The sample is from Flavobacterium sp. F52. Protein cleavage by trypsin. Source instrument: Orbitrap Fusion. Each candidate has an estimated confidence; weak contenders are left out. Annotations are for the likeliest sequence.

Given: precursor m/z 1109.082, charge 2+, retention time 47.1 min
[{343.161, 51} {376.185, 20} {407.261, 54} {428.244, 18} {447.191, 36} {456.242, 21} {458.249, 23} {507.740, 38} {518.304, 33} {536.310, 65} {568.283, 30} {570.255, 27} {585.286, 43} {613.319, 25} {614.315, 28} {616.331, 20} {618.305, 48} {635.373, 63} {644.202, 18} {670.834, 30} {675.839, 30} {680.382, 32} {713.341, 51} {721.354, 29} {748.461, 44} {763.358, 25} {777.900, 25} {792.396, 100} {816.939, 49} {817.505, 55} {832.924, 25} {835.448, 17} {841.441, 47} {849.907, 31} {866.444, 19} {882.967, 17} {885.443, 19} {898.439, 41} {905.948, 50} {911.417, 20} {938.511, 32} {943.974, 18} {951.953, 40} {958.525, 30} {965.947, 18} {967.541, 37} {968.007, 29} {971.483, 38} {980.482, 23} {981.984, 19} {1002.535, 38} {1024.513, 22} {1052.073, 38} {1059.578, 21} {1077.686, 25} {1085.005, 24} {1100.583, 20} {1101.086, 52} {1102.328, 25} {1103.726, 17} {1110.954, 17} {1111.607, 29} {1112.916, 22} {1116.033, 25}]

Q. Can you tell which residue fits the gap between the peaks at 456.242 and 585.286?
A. The distance between the peaks is 129.044, which fits the residue mass of glutamate (E), 129.043.

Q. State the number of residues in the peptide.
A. Residue count: 20.

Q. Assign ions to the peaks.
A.
- b4+, 343.161
- VEF internal, 376.185
- y3+, 407.261
- b5+, 456.242
- y4-H2O+, 518.304
- y4+, 536.310
- b6+, 585.286
- y5+, 635.373
- b13++, 670.834
- b8+, 713.341
- y6+, 748.461
- y14++, 816.939
- b16-NH3++, 832.924
- b9+, 841.441
- b17++, 905.948
- prec-NH3++, 1100.583
- prec-NH3++ isotope, 1101.086

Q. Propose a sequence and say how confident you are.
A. DVAGLEGAKEEIQEIVEFLK
How sure: 99%